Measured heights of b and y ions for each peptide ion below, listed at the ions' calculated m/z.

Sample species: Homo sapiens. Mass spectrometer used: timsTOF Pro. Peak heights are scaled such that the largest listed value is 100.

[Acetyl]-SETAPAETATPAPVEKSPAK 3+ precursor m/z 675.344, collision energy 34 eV
315.20 26 y(3)
360.14 74 b(3)
463.77 100 y(9)^2+
530.33 36 y(5)
659.37 54 y(6)
758.44 54 y(7)
797.43 98 y(16)^2+
832.95 36 y(17)^2+
855.49 38 y(8)
883.47 77 y(18)^2+
1023.58 43 y(10)
1195.67 20 y(12)

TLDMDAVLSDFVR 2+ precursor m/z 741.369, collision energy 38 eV
215.14 34 b(2)
330.17 54 b(3)
421.26 33 y(3)
461.21 29 b(4)
536.28 35 y(4)
576.23 26 b(5)
623.31 73 y(5)
647.27 47 b(6)
736.40 100 y(6)
746.34 25 b(7)
835.47 59 y(7)
906.50 24 y(8)
1021.53 55 y(9)
1152.57 27 y(10)
1267.60 28 y(11)

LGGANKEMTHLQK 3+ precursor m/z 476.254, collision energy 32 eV
275.17 43 y(2)
388.26 98 y(3)
525.31 100 y(4)
626.36 83 y(5)
657.34 53 y(12)^2+
670.35 44 b(7)
757.40 41 y(6)
886.45 84 y(7)
902.44 51 b(9)
1014.54 13 y(8)
1128.58 42 y(9)

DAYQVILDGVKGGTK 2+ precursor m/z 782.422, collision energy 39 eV
350.13 67 b(3)
478.19 33 b(4)
490.30 46 y(5)
577.26 82 b(5)
589.37 75 y(6)
646.39 100 y(7)
690.35 25 b(6)
761.42 40 y(8)
803.43 25 b(7)
874.50 80 y(9)
918.46 61 b(8)
975.48 35 b(9)
987.58 51 y(10)
1086.65 28 y(11)
1214.71 57 y(12)